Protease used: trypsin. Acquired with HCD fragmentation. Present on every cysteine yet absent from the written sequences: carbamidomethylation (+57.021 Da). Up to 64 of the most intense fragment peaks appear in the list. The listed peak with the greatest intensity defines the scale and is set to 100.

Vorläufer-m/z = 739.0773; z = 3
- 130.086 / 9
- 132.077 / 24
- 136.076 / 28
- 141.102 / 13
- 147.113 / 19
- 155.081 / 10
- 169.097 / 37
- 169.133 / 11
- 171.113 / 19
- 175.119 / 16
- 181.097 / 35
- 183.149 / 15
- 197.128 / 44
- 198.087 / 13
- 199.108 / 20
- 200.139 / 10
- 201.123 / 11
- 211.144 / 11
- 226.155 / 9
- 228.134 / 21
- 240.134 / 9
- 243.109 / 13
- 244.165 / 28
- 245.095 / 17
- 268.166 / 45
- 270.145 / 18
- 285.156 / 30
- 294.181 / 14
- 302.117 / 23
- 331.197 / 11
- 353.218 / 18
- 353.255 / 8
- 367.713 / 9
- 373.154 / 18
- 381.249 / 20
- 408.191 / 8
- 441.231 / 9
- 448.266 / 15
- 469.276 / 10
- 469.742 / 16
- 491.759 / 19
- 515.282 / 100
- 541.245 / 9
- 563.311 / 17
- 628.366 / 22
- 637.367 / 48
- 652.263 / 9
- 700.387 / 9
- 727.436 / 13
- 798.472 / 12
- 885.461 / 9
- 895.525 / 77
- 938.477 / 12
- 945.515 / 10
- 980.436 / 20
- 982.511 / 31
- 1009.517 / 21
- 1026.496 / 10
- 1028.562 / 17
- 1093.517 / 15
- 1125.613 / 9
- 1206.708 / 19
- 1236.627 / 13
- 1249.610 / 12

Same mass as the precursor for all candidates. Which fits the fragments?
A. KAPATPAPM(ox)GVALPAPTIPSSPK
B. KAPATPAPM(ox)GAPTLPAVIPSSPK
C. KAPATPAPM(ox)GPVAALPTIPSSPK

Candidate B: KAPATPAPM(ox)GAPTLPAVIPSSPK. Number of matched b and y ions: 12 for A, 18 for B and 12 for C.

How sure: very strong, 99%
Assignments:
- y1-NH3+, 130.086
- y1+, 147.113
- b2+, 200.139
- y2-H2O+, 226.155
- int(APA), 240.134
- y2+, 244.165
- int(PAV), 268.166
- int(PAT), 270.145
- int(PM(ox)G), 302.117
- y3+, 331.197
- b8++, 367.713
- int(APM(ox)G), 373.154
- int(LPAV), 381.249
- b9++, 441.231
- y9++, 448.266
- b5+, 469.276
- b10++, 469.742
- y5+, 515.282
- int(PAPM(ox)GA), 541.245
- y6+, 628.366
- b7+, 637.367
- y7+, 727.436
- y8+, 798.472
- y9+, 895.525
- b10+, 938.477
- b11-CH4SO+, 945.515
- b11+, 1009.517
- y12+, 1206.708